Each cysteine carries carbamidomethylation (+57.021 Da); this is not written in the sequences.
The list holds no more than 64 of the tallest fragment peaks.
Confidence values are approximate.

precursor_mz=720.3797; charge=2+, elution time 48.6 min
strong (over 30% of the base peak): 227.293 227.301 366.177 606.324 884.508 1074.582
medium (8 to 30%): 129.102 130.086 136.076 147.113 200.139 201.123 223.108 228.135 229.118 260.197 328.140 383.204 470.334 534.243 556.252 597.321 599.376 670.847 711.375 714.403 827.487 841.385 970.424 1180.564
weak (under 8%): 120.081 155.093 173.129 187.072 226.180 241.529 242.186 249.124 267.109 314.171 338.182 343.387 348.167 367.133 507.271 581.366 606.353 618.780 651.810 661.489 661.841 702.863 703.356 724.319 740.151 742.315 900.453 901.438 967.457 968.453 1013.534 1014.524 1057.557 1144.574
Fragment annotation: 129.102 -> y1-H2O | 130.086 -> y1-NH3 | 147.113 -> y1 | 201.123 -> a2 | 229.118 -> b2 | 242.186 -> y2-H2O | 260.197 -> y2 | 267.109 -> int. EH | 328.140 -> int. HW(+3.99) | 338.182 -> a3 | 348.167 -> b3-H2O | 366.177 -> b3 | 470.334 -> y4 | 534.243 -> b9^2+ | 556.252 -> b4 | 581.366 -> y5-H2O | 597.321 -> y10-H2O^2+ | 599.376 -> y5 | 606.324 -> y10^2+ | 661.841 -> y11-H2O^2+ | 670.847 -> y11^2+ | 711.375 -> p-H2O^2+ | 714.403 -> y6 | 827.487 -> y7 | 841.385 -> b7 | 884.508 -> y8 | 970.424 -> b8 | 1057.557 -> y9-NH3 | 1074.582 -> y9 | 1180.564 -> b10
Possible identities:
#1 VEHW(+3.99)GLDEPLLK 90%
Mods: oxidation to kynurenine on W4
Molecular formula: C66H102N16O20
Calculated monoisotopic mass: 1438.7456 Da
Precursor mass error: -0.5 ppm
Cleavages seen: 11 of 11
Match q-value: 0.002
Order taken from the database: none

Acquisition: Biological source: Homo sapiens. The digesting enzyme was trypsin. For these measurements the instrument was Orbitrap Exploris 480 and fragmentation was done by HCD.